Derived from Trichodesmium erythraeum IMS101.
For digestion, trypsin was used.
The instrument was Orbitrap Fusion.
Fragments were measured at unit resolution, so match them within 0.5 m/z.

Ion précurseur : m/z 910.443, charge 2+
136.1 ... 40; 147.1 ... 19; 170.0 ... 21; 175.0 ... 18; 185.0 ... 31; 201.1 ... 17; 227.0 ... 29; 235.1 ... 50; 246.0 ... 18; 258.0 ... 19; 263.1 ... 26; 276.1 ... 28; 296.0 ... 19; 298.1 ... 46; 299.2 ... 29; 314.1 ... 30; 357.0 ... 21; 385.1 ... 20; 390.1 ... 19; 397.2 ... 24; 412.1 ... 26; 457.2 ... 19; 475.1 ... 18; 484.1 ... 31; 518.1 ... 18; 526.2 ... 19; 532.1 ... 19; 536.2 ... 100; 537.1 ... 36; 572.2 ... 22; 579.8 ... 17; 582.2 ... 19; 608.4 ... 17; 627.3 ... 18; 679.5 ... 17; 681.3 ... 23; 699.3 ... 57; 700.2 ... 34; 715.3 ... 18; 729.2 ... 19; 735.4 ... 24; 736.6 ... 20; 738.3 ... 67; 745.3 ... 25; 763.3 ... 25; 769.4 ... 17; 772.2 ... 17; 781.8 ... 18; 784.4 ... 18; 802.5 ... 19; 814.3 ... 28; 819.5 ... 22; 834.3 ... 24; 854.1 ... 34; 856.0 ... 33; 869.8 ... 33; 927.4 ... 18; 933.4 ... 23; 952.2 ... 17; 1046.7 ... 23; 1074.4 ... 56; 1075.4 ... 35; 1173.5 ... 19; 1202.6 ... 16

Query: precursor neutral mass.
Taking the proton mass 1.00728 off the m/z and then multiplying by 2 gives 1818.871 Da.

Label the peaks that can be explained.
Y immonium (136.1); y1 (147.1); a2 (235.1); b2 (263.1); y2 (276.1); y4 (536.2); y4 iso1 (537.1); y5 (699.3); y5 iso1 (700.2); y6 (814.3); y7 (927.4); y8 (1074.4); y8 iso1 (1075.4); y9 (1173.5)

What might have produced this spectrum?
#1 VYSPEAVFLDYPYEK, 99%

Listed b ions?
b2.

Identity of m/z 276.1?
m/z 276.1 represents y2, namely the last 2 residues (EK), charge 1+.